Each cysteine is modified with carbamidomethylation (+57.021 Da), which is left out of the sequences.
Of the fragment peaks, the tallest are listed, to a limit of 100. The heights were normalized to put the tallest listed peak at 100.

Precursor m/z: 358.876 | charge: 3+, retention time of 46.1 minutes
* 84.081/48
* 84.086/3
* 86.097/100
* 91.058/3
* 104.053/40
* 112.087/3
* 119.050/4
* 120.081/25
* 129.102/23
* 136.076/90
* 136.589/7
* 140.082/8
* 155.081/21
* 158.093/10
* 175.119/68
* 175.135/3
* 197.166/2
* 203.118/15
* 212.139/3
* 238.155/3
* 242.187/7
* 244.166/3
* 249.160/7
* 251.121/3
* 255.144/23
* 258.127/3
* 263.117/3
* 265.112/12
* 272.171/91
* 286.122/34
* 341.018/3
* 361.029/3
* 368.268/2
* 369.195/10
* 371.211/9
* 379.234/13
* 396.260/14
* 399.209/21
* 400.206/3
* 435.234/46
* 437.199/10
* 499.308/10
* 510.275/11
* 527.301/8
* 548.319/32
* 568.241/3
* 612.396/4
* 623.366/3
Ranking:
1. KLPGMLYPR | 0.99
Elemental formula: C50H83N13O11S | Matched intensity: 80% | Bond coverage: 6 of 8 | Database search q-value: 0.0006 | Protein match: Beta-glucuronidase (DPMN_007002, A0A9D4MWH5) | Protein positions: 28-36 | Species: Dreissena polymorpha | Observed mass: 1073.606 Da | Specificity: one end was not made by the enzyme
Identified fragments:
| m/z | ion |
|---|---|
| 84.081 | K-NH3 immonium |
| 86.097 | L/I immonium |
| 104.053 | M immonium |
| 112.087 | R-NH3 immonium |
| 136.076 | Y immonium |
| 136.589 | y2++ |
| 155.081 | int PG |
| 158.093 | y1-NH3 |
| 175.119 | y1 |
| 242.187 | b2 |
| 255.144 | y2-NH3 |
| 272.171 | y2 |
| 286.122 | int PGM |
| 368.268 | a4 |
| 379.234 | b4-NH3 |
| 396.260 | b4 |
| 399.209 | int LPGM |
| 435.234 | y3 |
| 499.308 | a5 |
| 510.275 | b5-NH3 |
| 527.301 | b5 |
| 548.319 | y4 |

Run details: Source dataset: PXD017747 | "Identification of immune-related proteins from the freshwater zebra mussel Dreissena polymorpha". The sample was sourced from Dreissena polymorpha. Protein cleavage by trypsin. The spectra were recorded on Q Exactive HF.